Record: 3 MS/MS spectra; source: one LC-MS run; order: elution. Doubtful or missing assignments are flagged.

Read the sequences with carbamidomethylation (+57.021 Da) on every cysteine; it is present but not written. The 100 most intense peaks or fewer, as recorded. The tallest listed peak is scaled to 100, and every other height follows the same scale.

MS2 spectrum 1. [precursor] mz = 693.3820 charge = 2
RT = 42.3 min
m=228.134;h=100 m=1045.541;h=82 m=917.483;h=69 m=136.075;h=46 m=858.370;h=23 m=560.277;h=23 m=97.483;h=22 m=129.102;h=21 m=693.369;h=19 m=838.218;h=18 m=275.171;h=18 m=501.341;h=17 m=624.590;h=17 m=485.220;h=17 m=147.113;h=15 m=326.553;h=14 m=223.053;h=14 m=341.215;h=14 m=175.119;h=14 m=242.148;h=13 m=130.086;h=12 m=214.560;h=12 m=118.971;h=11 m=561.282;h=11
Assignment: LNIQCQQLIQK
Assignment confidence: 0.98
Also possible: none in contention
PTMs: only the fixed ones | Precursor error: -0.2 ppm | Protein match: GOLD domain-containing protein (GSPATT00032076001, A0BTH7)
Annotated peaks:
b2: 228.134
y8: 1045.541
y7: 917.483
y1-H2O: 129.102
y2: 275.171
y4: 501.341
y1: 147.113
b3: 341.215
internal IQ: 242.148
y1-NH3: 130.086

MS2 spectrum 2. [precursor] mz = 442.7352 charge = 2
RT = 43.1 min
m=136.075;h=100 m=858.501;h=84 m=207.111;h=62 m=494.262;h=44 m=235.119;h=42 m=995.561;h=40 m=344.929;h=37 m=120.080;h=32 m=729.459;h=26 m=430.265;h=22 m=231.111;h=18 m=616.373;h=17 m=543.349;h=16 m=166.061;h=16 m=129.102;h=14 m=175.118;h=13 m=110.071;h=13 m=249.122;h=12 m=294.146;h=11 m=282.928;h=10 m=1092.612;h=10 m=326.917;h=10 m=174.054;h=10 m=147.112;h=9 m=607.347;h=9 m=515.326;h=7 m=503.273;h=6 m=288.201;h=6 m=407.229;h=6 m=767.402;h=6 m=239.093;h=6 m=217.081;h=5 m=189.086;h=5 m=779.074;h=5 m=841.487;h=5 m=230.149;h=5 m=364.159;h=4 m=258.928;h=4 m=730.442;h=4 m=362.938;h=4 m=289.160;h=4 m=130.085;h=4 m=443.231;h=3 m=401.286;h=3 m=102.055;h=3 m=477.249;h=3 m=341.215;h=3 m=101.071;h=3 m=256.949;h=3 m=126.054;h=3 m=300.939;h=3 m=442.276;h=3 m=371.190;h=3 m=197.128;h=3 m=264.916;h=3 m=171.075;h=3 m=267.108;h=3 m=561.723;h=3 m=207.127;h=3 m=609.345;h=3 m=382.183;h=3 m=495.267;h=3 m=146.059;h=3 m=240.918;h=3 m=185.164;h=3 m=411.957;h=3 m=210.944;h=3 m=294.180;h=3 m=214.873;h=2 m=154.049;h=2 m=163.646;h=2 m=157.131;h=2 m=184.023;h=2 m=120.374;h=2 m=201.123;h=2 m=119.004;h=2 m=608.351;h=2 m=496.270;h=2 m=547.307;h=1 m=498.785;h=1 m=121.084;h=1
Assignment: none found

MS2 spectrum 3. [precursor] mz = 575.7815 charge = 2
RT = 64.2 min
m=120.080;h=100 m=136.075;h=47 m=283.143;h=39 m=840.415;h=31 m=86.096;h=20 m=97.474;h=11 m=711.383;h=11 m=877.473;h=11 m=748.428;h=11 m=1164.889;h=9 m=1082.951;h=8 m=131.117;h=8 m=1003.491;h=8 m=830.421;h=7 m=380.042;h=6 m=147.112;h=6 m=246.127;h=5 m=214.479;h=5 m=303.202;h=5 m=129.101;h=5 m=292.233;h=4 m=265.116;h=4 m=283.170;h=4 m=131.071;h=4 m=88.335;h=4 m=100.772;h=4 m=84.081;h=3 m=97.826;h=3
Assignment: FYENFFGVK
Assignment confidence: 0.85
Also possible: another sequence or form - 0.15
PTMs: none | Precursor error: -0.9 ppm
Annotated peaks:
imm. F: 120.080
imm. Y: 136.075
a2: 283.143
y7: 840.415
y6: 711.383
y8: 1003.491
y1: 147.112
y3: 303.202
y1-H2O: 129.101
imm. K-NH3: 84.081

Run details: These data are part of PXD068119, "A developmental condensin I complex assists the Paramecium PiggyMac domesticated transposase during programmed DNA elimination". The sample under study is from Paramecium tetraurelia. The study asks how the Paramecium PiggyMac (Pgm) domesticated transposase and its PgmL partners are targeted during programmed DNA elimination. Proximity labelling proteomes of Pgm and PgmL4a revealed condensin I subunits, and immunoprecipitations of a developmental condensin tested its physical links to the cleavage machinery. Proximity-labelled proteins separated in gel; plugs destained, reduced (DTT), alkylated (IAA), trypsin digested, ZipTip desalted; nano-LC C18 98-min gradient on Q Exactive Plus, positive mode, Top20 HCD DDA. Proteins were proteolysed with trypsin.